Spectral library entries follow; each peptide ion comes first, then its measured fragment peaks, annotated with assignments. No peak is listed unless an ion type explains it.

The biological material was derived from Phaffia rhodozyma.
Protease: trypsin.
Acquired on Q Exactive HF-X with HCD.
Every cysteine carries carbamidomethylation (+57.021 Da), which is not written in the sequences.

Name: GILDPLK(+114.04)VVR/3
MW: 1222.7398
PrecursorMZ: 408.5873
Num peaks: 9
143.118 100 a2
171.113 24 b2
175.119 27 y1
274.187 5 y2
373.256 13 y3
413.268 72 y6++
615.393 22 y4
728.477 9 y5
825.531 18 y6
ID confidence: 0.99

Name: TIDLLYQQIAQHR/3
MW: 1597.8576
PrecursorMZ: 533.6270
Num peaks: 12
136.076 24 Imm-Y
175.119 11 y1
187.144 100 a2
215.139 14 b2
312.177 8 y2
342.202 15 internal-IDL
511.273 21 y4
624.361 14 y5
692.871 10 y11++
752.415 18 y6
880.474 18 y7
1043.537 15 y8
ID confidence: 0.99

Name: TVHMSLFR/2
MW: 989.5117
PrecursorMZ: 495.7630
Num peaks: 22
110.072 43 Imm-H
120.081 18 Imm-F
158.092 3 y1-NH3
173.128 45 a2
175.119 12 y1
201.123 6 b2
237.134 4 internal-VH
241.111 4 internal-HM-CO
269.106 14 internal-HM
305.161 5 y2-NH3
320.172 5 b3-H2O
322.187 2 y2
338.182 20 b3
386.699 5 y6-H2O++
395.705 100 y6++
435.271 3 y3
445.239 5 y7++
469.218 2 b4
522.303 42 y4
636.315 2 y5-NH3
653.343 68 y5
790.402 42 y6
ID confidence: 0.99